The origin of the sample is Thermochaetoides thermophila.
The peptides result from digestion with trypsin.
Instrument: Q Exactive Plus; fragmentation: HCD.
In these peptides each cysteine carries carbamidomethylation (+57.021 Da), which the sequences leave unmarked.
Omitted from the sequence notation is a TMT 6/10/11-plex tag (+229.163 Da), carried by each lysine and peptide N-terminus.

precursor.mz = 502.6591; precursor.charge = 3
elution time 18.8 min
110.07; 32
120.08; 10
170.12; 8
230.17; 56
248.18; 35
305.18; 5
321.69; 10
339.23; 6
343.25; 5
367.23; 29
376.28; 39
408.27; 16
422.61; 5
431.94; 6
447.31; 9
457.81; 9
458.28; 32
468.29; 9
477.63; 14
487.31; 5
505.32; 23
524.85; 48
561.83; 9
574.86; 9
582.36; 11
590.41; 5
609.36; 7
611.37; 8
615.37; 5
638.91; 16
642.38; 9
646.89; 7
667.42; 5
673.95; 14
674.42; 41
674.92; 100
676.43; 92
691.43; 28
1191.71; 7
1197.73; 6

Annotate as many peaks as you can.
120.08 is imm F, 230.17 is tag ion, 343.25 is b1, 376.28 is y1, 408.27 is b3++, 447.31 is y2, 458.28 is b2, 524.85 is y5++, 582.36 is y6++, 691.43 is y4

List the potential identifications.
{"LDKPFAK": "near certain"}